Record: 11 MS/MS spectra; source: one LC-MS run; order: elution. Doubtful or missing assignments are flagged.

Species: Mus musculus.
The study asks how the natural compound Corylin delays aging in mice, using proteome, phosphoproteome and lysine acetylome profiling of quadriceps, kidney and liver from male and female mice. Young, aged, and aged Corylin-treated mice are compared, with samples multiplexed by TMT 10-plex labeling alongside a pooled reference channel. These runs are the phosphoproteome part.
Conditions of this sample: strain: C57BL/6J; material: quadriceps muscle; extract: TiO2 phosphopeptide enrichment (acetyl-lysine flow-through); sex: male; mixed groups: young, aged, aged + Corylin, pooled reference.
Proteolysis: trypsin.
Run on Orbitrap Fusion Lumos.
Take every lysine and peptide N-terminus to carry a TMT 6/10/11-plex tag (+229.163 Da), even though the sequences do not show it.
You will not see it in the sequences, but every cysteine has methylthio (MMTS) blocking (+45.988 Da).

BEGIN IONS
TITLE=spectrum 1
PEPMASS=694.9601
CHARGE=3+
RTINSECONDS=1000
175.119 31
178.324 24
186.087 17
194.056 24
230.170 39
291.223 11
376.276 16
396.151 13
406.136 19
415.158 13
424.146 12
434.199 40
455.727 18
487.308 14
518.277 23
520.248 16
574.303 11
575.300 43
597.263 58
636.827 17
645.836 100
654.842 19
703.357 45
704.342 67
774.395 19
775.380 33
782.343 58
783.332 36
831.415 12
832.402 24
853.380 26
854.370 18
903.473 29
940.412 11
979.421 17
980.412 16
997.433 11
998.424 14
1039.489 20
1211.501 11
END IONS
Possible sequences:
1. GSSGGQAGS[Phospho]SGSAGQYGSDR picked at isotope +1 - 50%
2. GSSGGQAGSS[Phospho]GSAGQYGSDR picked at isotope +1 - 45%
Source protein: Myozenin-1 (Myoz1, Q9JK37); Position in protein: 110-129; Precursor neutral mass: 2081.858 Da (M+1 peak)
Assignments for the first candidate:
  175.12 y1
  186.09 int GQ
  230.17 intact tag
  434.20 y4
  518.28 b4
  575.30 b5
  597.26 y5
  703.36 b6
  774.40 b7
  782.34 y7
  831.42 b8
  853.38 y8
  940.41 y9
  979.42 y10-H2O
  980.41 b9-H2O
  997.43 y10

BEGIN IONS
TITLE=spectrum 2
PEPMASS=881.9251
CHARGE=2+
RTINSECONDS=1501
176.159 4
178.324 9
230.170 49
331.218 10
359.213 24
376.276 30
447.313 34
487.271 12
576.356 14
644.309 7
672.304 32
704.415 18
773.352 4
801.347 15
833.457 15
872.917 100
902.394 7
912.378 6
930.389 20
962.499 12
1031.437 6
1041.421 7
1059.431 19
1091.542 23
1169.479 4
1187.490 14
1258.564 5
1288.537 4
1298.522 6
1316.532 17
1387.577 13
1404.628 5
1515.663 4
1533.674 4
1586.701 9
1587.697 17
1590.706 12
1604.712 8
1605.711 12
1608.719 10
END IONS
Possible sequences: unidentified
Precursor neutral mass: 1761.836 Da

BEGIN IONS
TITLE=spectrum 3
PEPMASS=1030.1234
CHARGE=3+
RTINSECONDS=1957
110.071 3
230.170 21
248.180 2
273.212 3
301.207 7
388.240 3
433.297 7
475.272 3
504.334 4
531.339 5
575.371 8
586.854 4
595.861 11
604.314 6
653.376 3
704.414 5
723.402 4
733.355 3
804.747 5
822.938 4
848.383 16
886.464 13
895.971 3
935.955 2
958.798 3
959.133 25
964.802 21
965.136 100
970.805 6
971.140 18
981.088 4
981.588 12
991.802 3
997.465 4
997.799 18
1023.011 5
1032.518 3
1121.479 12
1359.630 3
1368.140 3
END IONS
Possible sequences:
1. ASSEEDGTN[Deamidated]GAS[Phospho]EAS[Phospho]DEKEAAGK - 85%
2. something else - 15%
Explained intensity: 34%; Backbone bonds with an ion: 14 of 22; Source protein: Very-long-chain (3R)-3-hydroxyacyl-CoA dehydratase 1 (Hacd1, Q9QY80); Position in protein: 35-57; Precursor neutral mass: 3087.348 Da
Assignments:
  230.17 intact tag
  273.21 a1
  301.21 b1
  388.24 b2
  433.30 y2
  475.27 b3
  504.33 y3
  531.34 y6++
  575.37 y4
  586.85 y7-H2O++
  595.86 y7++
  604.31 b4
  653.38 y8++
  704.41 y5
  723.40 y10-H3PO4++
  733.36 b5
  848.38 b6
  997.47 p-H3PO4+++
  1121.48 b9

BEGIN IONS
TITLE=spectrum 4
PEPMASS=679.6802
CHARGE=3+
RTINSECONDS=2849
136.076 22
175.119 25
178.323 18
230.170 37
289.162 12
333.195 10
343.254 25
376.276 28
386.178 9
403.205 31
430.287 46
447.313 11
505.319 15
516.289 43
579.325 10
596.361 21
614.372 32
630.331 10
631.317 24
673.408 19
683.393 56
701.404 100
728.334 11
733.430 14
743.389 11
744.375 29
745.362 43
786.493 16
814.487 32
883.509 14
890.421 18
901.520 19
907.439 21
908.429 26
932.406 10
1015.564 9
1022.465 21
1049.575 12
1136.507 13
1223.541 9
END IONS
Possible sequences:
1. ISPSSLSNNYNN[Deamidated]INNR - 90%
2. ISPSSLSNNYN[Deamidated]NINNR - 5%
Explained intensity: 77%; Backbone bonds with an ion: 14 of 15; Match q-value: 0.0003; Source protein: Ubiquitin carboxyl-terminal hydrolase 15 (Usp15, Q8R5H1); Position in protein: 241-256; Precursor neutral mass: 2036.019 Da
Assignments for the first candidate:
  136.08 imm(Y)
  175.12 y1
  230.17 intact tag
  289.16 y2
  343.25 b1
  386.18 y3-NH3
  403.21 y3
  430.29 b2
  516.29 y4
  596.36 b4-H2O
  614.37 b4
  631.32 y5
  673.41 a5
  683.39 b5-H2O
  701.40 b5
  728.33 y6-NH3
  745.36 y6
  786.49 a6
  814.49 b6
  883.51 b7-H2O
  901.52 b7
  908.43 y7
  1015.56 b8
  1022.47 y8
  1136.51 y9
  1223.54 y10

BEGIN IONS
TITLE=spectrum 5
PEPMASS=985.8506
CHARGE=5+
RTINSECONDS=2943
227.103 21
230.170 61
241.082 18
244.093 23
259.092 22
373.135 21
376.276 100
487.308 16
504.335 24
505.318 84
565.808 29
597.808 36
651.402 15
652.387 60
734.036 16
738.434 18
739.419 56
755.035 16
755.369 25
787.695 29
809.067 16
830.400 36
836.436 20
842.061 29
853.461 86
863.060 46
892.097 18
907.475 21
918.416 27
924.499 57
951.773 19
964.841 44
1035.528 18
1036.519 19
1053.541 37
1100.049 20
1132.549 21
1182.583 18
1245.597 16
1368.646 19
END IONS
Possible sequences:
1. M[Oxidation]SEKEDQVQRT[Phospho]SEEEPEPSVSENEEVDAEEAN[Deamidated]SFQK - 60%
2. M[Oxidation]SEKEDQVQRT[Phospho]SEEEPEPSVSENEEVDAEEANSFQ[Deamidated]K - 25%
Source protein: Beta-taxilin (Txlnb, Q8VBT1); Position in protein: 466-501; Precursor neutral mass: 4924.217 Da
Assignments for the first candidate:
  227.10 int EP
  230.17 intact tag
  241.08 int EE-H2O
  244.09 int DQ
  259.09 int EE
  373.14 int EDQ
  376.28 y1
  487.31 y2-NH3
  504.34 y2
  597.81 b6++
  651.40 y3
  738.43 y4
  787.70 b15+++
  836.44 y5-NH3
  853.46 y5
  863.06 b17+++
  907.48 y6-NH3
  924.50 y6
  1035.53 y7-H2O
  1036.52 y7-NH3
  1053.54 y7
  1182.58 y8
  1368.65 y10

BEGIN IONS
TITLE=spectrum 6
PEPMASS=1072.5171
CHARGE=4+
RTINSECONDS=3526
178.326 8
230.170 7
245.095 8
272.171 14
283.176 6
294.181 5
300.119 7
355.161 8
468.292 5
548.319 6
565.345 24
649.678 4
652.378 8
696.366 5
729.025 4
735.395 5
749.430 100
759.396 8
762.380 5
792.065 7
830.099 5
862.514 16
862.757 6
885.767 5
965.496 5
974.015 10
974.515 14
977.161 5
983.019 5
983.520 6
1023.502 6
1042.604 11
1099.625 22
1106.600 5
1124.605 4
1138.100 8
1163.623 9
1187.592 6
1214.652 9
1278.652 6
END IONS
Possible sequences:
1. S[Phospho]PLRTSLSSLRSEHSNGTVAPDS[Phospho]PAADGPM[Oxidation]LPSPPVPR picked at isotope +1 - 15%
2. SPLRT[Phospho]SLSSLRSEHSN[Deamidated]GTVAPDS[Phospho]PAADGPM[Oxidation]LPSPPVPR - 10%
3. S[Phospho]PLRTSLSSLRS[Phospho]EHSNGTVAPDSPAADGPM[Oxidation]LPSPPVPR picked at isotope +1 - 10%
4. S[Phospho]PLRTSLSS[Phospho]LRSEHSNGTVAPDSPAADGPM[Oxidation]LPSPPVPR picked at isotope +1 - 5%
5. something else - 60%
Precursor neutral mass: 4286.039 Da (M+1 peak)
Assignments for the first candidate:
  230.17 intact tag
  245.10 int PM[Oxidation]
  272.17 y2
  283.18 y5++
  294.18 int PPV
  355.16 int PAAD
  468.29 y4
  548.32 y5-NH3
  565.35 y5
  652.38 y6
  749.43 y7
  759.40 y15++
  862.51 y8
  965.50 b15-H2O++
  1042.60 y10-CH4SO
  1099.63 y11-CH4SO
  1106.60 y10
  1163.62 y11
  1214.65 y12-CH4SO
  1278.65 y12

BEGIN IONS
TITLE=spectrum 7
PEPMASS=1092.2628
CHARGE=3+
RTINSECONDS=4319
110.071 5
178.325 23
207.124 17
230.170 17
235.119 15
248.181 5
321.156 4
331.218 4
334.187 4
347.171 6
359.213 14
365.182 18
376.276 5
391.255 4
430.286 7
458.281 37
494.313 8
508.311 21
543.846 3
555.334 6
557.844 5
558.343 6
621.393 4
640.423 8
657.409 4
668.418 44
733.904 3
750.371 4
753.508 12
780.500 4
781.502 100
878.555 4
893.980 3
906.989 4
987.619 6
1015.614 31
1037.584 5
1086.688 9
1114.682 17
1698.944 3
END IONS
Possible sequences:
1. EVPLLPHVPPTS[Phospho]PPKSPVSDTLSGALT - 65%
2. EVPLLPHVPPT[Phospho]SPPKSPVSDTLSGALT - 10%
3. EVPLLPHVPPTSPPKS[Phospho]PVSDTLSGALT - 10%
4. something else - 15%
Source protein: Nascent polypeptide-associated complex subunit alpha, muscle-specific form (Naca, P70670); Position in protein: 936-962; Precursor neutral mass: 3273.767 Da
Assignments for the first candidate:
  110.07 imm(H)
  207.12 int PH-CO
  230.17 intact tag
  235.12 int PH
  331.22 a1
  334.19 int PHV
  359.21 b1
  430.29 a2
  458.28 b2
  508.31 b7++
  555.33 b3
  557.84 b8++
  558.34 int PLLPH
  640.42 a4
  657.41 int PLLPHV
  668.42 b4
  753.51 a5
  781.50 b5
  878.56 b6
  987.62 a7
  1015.61 b7
  1086.69 a8
  1114.68 b8
  1698.94 y15

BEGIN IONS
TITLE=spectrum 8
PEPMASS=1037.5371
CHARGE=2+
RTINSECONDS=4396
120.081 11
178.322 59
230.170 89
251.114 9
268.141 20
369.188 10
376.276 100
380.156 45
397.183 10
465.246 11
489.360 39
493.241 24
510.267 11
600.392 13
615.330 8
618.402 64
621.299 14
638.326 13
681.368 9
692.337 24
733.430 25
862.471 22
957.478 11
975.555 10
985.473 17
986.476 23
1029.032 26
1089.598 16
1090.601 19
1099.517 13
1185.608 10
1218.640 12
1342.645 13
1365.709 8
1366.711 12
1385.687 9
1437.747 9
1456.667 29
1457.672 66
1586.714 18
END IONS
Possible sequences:
1. ELQAFENIEDEIK and a potassium ion in place of a proton (+37.956 Da), position not fixed by the fragments - 90%
Source protein: Calsequestrin-1 (Casq1, O09165); Position in protein: 169-181; Precursor neutral mass: 2073.060 Da
Assignments:
  120.08 imm(F)
  230.17 intact tag
  376.28 y1
  489.36 y2
  600.39 y3-H2O
  618.40 y3
  733.43 y4
  862.47 y5
  975.56 y6
  1089.60 y7
  1090.60 y7 iso1
  1218.64 y8
  1365.71 y9
  1366.71 y9 iso1
  1456.67 b10

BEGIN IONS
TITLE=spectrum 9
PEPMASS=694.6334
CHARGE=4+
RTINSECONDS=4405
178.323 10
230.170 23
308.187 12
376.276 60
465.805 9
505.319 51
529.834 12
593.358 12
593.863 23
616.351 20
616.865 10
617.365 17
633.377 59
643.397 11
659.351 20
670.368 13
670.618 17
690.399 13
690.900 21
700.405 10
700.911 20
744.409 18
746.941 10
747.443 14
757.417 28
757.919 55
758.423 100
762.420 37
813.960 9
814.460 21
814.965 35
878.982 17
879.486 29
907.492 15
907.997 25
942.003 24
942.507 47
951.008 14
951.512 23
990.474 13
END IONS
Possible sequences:
1. VKLEQQ[Deamidated]VDDLEGSLEQEK - 50%
2. VKLEQ[Deamidated]QVDDLEGSLEQEK - 45%
Precursor neutral mass: 2774.504 Da
Assignments for the first candidate:
  230.17 intact tag
  308.19 y3-H2O++
  376.28 y1
  505.32 y2
  593.36 b6++
  616.35 y3-NH3
  633.38 y3
  700.41 b8++
  744.41 y4-H2O
  757.92 b9++
  758.42 b9++ iso1
  762.42 y4
  814.46 b10++
  814.97 b10++ iso1
  878.98 b11++
  879.49 b11++ iso1
  907.49 b12++
  908.00 b12++ iso1
  942.00 b13-H2O++
  942.51 b13-NH3++
  951.01 b13++
  951.51 b13++ iso1

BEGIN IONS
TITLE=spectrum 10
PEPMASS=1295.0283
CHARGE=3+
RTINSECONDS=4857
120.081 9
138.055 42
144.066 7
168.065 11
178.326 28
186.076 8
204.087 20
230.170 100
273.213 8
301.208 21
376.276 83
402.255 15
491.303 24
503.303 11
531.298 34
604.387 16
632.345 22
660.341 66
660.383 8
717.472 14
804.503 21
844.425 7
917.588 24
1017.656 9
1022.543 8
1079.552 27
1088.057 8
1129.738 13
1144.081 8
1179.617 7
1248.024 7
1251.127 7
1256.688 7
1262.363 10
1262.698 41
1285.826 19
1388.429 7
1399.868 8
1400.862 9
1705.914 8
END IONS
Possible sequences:
1. ATEEPSGT[Phospho]GSDELIKSDQVNGVLVLSLLDK picked at isotope +1 - 35%
2. ATEEPSGTGS[Phospho]DELIKSDQVNGVLVLSLLDK picked at isotope +1 - 25%
3. ATEEPSGT[Phospho]GSDELIKSDQVN[Deamidated]GVLVLSLLDK - 20%
4. ATEEPSGTGSDELIKS[Phospho]DQVNGVLVLSLLDK picked at isotope +1 - 10%
Source protein: Caveolae-associated protein 1 (Cavin1, O54724); Position in protein: 33-62; Precursor neutral mass: 3882.063 Da (M+1 peak)
Assignments for the first candidate:
  230.17 intact tag
  273.21 a1
  301.21 b1
  376.28 y1
  402.26 b2
  491.30 y2
  503.30 a3
  531.30 b3
  604.39 y3
  632.35 a4
  660.34 b4
  717.47 y4
  804.50 y5
  844.43 b6
  917.59 y6
  1079.55 b17-H3PO4++
  1129.74 y8
  1285.83 y10
  1399.87 y11
  1400.86 y11 iso1

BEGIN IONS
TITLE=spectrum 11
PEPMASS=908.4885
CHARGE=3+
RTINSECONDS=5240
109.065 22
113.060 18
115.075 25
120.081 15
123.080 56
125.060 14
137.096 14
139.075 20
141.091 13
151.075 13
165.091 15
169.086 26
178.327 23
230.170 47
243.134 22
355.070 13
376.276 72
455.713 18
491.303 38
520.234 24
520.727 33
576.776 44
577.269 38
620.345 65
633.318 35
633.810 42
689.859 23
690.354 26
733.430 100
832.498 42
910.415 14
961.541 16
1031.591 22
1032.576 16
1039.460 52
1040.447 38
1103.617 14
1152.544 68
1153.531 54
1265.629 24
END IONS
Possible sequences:
1. QFEM[Oxidation]EELILELAAQ[Deamidated]VLEDK - 98%
Explained intensity: 47%; Backbone bonds with an ion: 12 of 18; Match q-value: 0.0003; Source protein: Calsequestrin-1 (Casq1, O09165); Position in protein: 84-102; Precursor neutral mass: 2722.444 Da
Assignments:
  120.08 imm(F)
  230.17 intact tag
  243.13 int EL
  376.28 y1
  491.30 y2
  620.35 y3
  733.43 y4
  832.50 y5
  910.42 b5
  961.54 y6
  1032.58 y7
  1039.46 b6
  1103.62 y8
  1152.54 b7
  1265.63 b8